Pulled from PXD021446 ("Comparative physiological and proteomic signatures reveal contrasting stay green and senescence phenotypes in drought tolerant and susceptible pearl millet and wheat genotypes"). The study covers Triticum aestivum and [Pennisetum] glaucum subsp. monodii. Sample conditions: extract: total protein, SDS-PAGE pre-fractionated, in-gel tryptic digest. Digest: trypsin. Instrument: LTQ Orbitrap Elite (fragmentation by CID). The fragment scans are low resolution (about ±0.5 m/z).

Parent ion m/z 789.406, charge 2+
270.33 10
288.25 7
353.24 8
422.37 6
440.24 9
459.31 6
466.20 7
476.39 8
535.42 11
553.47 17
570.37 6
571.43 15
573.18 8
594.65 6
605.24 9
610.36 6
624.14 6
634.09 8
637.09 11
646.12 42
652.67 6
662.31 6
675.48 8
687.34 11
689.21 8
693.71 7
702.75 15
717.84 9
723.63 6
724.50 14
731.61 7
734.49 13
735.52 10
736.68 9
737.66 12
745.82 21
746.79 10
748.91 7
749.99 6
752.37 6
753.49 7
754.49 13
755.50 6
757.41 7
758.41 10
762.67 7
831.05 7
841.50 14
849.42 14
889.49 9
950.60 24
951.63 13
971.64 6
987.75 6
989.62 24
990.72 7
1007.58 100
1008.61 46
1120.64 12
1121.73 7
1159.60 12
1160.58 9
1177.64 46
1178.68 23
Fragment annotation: y4 = 476.39, y6 +EE = 734.49, y7 +D = 849.42, y8 +T = 950.60, y9 +G = 1007.58, y10 +L = 1120.64, y11 +G = 1177.64, y12^2+ +I = 646.12, b3 +SSI = 288.25, b6 +IGL = 571.43, y4-17 = 459.31, y9-18 = 989.62, y11-18 = 1159.60, y12-18^2+ = 637.09, b3-18 = 270.33, b5-18 = 440.24, b6-18 = 553.47, b7-18 = 610.36, y8 13C = 951.63, y9-18 13C = 990.72, y9 13C = 1008.61, y10 13C = 1121.73, y11 13C = 1178.68
Putative peptide: SSIIGLGTDEESLTR
Posterior probability: 99%
Molecular formula: C65H112N18O27 | Calculated monoisotopic mass: 1576.7944 Da | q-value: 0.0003 | Measured neutral mass: 1576.797 Da | Residues whose order the peaks leave open: S1-I3, S12-R15